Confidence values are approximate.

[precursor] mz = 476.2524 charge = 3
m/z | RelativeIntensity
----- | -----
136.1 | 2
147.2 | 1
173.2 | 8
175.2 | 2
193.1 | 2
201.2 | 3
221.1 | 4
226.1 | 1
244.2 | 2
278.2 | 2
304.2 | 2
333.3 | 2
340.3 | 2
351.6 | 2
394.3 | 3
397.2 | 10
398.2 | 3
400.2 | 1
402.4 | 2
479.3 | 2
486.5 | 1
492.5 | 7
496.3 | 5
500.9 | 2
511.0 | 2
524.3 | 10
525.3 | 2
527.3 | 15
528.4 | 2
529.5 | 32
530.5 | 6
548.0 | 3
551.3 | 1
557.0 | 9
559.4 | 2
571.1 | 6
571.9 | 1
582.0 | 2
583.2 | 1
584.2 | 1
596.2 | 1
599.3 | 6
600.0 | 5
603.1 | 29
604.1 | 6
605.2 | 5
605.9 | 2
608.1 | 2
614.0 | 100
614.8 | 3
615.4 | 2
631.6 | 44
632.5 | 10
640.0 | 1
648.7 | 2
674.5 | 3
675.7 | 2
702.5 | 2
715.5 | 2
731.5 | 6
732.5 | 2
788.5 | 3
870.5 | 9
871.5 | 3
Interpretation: SLNELPASMSHLK
Match confidence: high
Mods: none; Molecular formula: C61H103N17O20S; Theoretical neutral mass: 1425.7286 Da; Matched intensity: 36%; Bond coverage: 5 of 12; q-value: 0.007; Order not shown by the fragments: S1-L2, P6-S10, H11-K13
Peak annotations: y3 397.2, y8 870.5, y9^2 492.5, y10^2 557.0, y11^2 614.0, b2 201.2, a2 173.2, y3 M+1 398.2, y8 M+1 871.5

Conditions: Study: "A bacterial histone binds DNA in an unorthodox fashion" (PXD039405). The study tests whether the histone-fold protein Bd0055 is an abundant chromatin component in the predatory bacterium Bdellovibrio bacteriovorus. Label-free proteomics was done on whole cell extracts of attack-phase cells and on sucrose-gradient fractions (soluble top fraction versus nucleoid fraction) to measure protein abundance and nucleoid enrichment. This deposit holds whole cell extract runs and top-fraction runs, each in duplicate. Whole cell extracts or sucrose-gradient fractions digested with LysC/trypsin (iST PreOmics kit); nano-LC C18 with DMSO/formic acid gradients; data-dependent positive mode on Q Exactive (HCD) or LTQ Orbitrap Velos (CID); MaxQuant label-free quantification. Conditions of this sample: organism: Bdellovibrio bacteriovorus; material: cells; extract: sucrose gradient top fraction (soluble cytosolic proteins); method: LTQ Orbitrap Velos, CID, 120 min stepped gradient. Digested with trypsin. The experiment used CID for fragmentation. Fragment masses are of low resolution, good to about 0.5 m/z.